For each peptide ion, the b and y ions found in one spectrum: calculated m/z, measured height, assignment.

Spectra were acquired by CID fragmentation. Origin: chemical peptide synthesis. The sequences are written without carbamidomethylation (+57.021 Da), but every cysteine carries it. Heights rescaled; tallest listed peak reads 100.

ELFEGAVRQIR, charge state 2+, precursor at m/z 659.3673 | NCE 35
243.134	9	b2
288.203	4	y2
336.219	1	y5 2+
390.202	3	b3
400.248	100	y7 2+
416.262	13	y3
464.770	4	y8 2+
515.769	2	b9 2+
519.245	4	b4
538.304	15	y9 2+
572.311	5	b10 2+
572.363	5	y4
576.266	1	b5
594.846	95	y10 2+
647.304	5	b6
671.431	2	y5
742.468	2	y6
746.372	4	b7
799.490	7	y7
902.473	17	b8
928.532	2	y8
1030.532	9	b9
1075.601	2	y9
1143.616	46	b10
1188.685	1	y10

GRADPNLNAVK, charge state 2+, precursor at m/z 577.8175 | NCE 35
214.130	2	b2
246.181	5	y2
249.127	1	b5 2+
285.167	2	b3
317.218	4	y3
362.690	2	b7 2+
378.224	1	y7 2+
400.194	100	b4
419.712	9	b8 2+
431.261	4	y4
435.738	1	y8 2+
455.230	37	b9 2+
471.256	2	y9 2+
497.247	3	b5
504.765	6	b10 2+
544.345	3	y5
549.307	1	y10 2+
611.290	5	b6
658.388	1	y6
724.374	9	b7
755.441	88	y7
838.417	8	b8
870.468	2	y8
909.454	29	b9
941.505	5	y9
1008.522	30	b10

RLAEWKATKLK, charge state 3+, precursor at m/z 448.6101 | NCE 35
147.113	2	y1
171.118	1	b3 2+
245.173	1	y4 2+
260.197	3	y2
270.192	3	b2
280.692	5	y5 2+
328.679	1	b5 2+
341.230	6	b3
344.739	3	y6 2+
388.292	2	y3
392.727	3	b6 2+
437.779	71	y7 2+
470.272	100	b4
478.769	2	b8 2+
489.340	9	y4
542.817	38	b9 2+
560.377	38	y5
594.361	1	y10 2+
599.359	29	b10 2+
656.352	35	b5
688.472	3	y6
784.446	6	b6
855.484	1	b7
874.551	1	y7
956.531	1	b8
1003.594	1	y8
1074.631	1	y9
1084.626	1	b9

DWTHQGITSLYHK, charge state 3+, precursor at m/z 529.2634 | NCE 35
224.121	1	y3 2+
280.663	1	y4 2+
284.172	15	y2
302.114	12	b2
324.179	5	y5 2+
334.643	1	b5 2+
363.154	2	b6 2+
374.703	21	y6 2+
403.161	2	b3
419.696	8	b7 2+
431.245	3	y7 2+
447.235	15	y3
459.756	2	y8 2+
470.220	10	b8 2+
513.736	3	b9 2+
540.220	1	b4
560.319	10	y4
570.278	2	b10 2+
592.315	19	y10 2+
642.838	100	y11 2+
647.351	23	y5
651.809	1	b11 2+
668.279	2	b5
720.339	12	b12 2+
725.300	13	b6
735.878	2	y12 2+
748.399	39	y6
838.384	13	b7
861.483	1	y7
918.504	2	y8
939.432	1	b8
1026.464	1	b9
1046.563	3	y9
1139.548	1	b10
1183.622	1	y10
1284.670	1	y11
1302.611	1	b11

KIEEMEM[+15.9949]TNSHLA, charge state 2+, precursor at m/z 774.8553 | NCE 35
242.186	1	b2
340.198	3	y3
371.229	4	b3
395.182	1	y7 2+
427.230	4	y4
454.199	2	b7 2+
500.271	2	b4
525.223	2	y9 2+
541.273	2	y5
589.744	5	y10 2+
605.260	2	b10 2+
631.312	4	b5
642.321	11	y6
654.266	2	y11 2+
673.789	27	b11 2+
710.808	21	y12 2+
730.331	100	b12 2+
760.355	8	b6
789.356	2	y7
907.390	3	b7
918.399	4	y8
1008.438	2	b8
1049.439	7	y9
1122.481	3	b9
1178.482	6	y10
1209.513	6	b10
1307.524	5	y11
1346.572	1	b11
1420.608	7	y12

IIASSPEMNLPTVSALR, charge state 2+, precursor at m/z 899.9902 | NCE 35
288.203	1	y2
298.213	2	b3
359.240	4	y3
385.245	2	b4
446.272	21	y4
472.277	6	b5
545.341	3	y5
551.308	1	y10 2+
569.329	1	b6
615.829	1	y11 2+
646.388	3	y6
664.356	24	y12 2+
698.372	6	b7
707.872	14	y13 2+
743.441	95	y7
751.388	8	y14 2+
786.906	32	y15 2+
829.412	4	b8
843.448	4	y16 2+
856.525	21	y8
943.455	5	b9
970.568	22	y9
1056.539	26	b10
1101.609	11	y10
1153.592	1	b11
1230.651	4	y11
1254.640	1	b12
1327.704	100	y12
1353.708	9	b13
1414.736	12	y13
1440.740	2	b14
1501.768	7	y14
1511.777	1	b15
1572.805	6	y15
1624.861	2	b16

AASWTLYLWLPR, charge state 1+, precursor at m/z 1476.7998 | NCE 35
416.193	3	b4
517.241	2	b5
571.335	26	y4
630.325	4	b6
684.419	30	y5
793.388	19	b7
847.482	18	y6
906.472	22	b8
960.567	42	y7
1061.614	25	y8
1092.551	57	b9
1205.635	100	b10
1247.693	36	y9
1302.688	18	b11
1334.726	28	y10
1405.763	20	y11

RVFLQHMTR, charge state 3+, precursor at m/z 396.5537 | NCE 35
175.119	4	y1
202.126	1	b3 2+
204.107	1	y3 2+
256.177	2	b2
272.637	28	y4 2+
276.167	14	y2
322.698	3	b5 2+
391.227	100	b6 2+
403.245	14	b3
407.207	40	y3
456.747	6	b7 2+
466.742	2	y7 2+
507.271	6	b8 2+
516.276	32	y8 2+
516.329	32	b4
544.266	43	y4
644.388	35	b5
672.325	3	y5
781.447	1	b6
785.409	1	y6
912.487	1	b7
932.477	1	y7
1031.546	1	y8

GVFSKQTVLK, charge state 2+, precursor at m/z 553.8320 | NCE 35
157.097	1	b2
260.150	9	b5 2+
260.197	9	y2
304.166	3	b3
324.179	1	b6 2+
358.737	4	y6 2+
359.265	4	y3
374.703	1	b7 2+
391.198	4	b4
402.253	8	y7 2+
424.237	1	b8 2+
460.313	6	y4
475.787	100	y8 2+
480.779	1	b9 2+
519.293	2	b5
525.321	5	y9 2+
588.372	15	y5
647.351	3	b6
716.466	13	y6
748.399	3	b7
803.499	26	y7
847.467	13	b8
950.567	15	y8
960.551	11	b9

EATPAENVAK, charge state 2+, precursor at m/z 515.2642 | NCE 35
147.113	1	y1
201.087	3	b2
218.150	6	y2
302.135	14	b3
317.218	2	y3
364.701	100	y7 2+
399.187	1	b4
415.224	27	y8 2+
431.261	18	y4
470.225	1	b5
560.304	12	y5
599.267	1	b6
631.341	4	y6
713.310	1	b7
728.394	63	y7
812.378	1	b8
829.441	8	y8
883.416	1	b9

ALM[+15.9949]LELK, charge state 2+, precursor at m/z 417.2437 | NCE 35
147.113	4	y1
185.128	23	b2
260.197	19	y2
325.183	8	y5 2+
332.164	11	b3
381.725	13	y6 2+
389.239	6	y3
445.248	3	b4
502.324	32	y4
574.291	14	b5
649.359	100	y5
687.375	8	b6
762.443	1	y6